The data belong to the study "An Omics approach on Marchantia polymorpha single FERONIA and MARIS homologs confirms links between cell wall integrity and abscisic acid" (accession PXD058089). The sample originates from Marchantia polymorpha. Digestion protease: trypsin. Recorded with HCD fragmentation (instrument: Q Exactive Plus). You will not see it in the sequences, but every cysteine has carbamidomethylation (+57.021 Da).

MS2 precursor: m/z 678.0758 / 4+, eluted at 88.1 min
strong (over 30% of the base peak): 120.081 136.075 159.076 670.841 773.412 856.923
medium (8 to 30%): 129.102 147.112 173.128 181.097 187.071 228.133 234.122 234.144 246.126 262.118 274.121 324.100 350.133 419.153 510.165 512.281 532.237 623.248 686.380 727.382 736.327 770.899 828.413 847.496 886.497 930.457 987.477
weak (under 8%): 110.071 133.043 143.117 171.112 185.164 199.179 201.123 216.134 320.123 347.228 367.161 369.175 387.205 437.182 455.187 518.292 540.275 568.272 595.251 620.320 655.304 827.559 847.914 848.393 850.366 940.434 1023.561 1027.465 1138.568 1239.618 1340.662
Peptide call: DAYCLLNFGDSITTDHISPAGNISK
ID confidence: near certain
Formula: C117H181N31O41S | Monoisotopic mass: 2708.2752 Da | Mass error: -0.4 ppm | Bonds covered: 20 of 24 | Neutral mass: 2708.274 Da | Residues whose order the peaks leave open: D1-A2, T14-D15, P19-A20, G21-N22
Peak identities: 147.112 is y1, 234.144 is y2, 347.228 is y3, 518.292 is y5, 686.380 is y7, 773.412 is y8, 886.497 is y9, 1023.561 is y10, 512.281 is y10^2, 1239.618 is y12, 620.320 is y12^2, 670.841 is y13^2, 727.382 is y14^2, 770.899 is y15^2, 828.413 is y16^2, 856.923 is y17^2, 930.457 is y18^2, 987.477 is y19^2, 187.071 is b2, 350.133 is b3, 510.165 is b4, 623.248 is b5, 736.327 is b6, 850.366 is b7, 129.102 is y1-18, 216.134 is y2-18, 847.914 is y17-18^2, 159.076 is a2, 595.251 is a5, 173.128 is int. SI-28, 201.123 is int. SI, 228.133 is int. LN, 234.122 is int. NF-28, 246.126 is int. CL-28, 262.118 is int. NF, 274.121 is int. CL, 320.123 is int. FGD, 324.100 is int. YC, 387.205 is int. CLL, 437.182 is int. YCL, 455.187 is int. TTDH, 540.275 is int. PAGNIS, 110.071 is imm. H, 120.081 is imm. F, 133.043 is imm. C(cam), 136.075 is imm. Y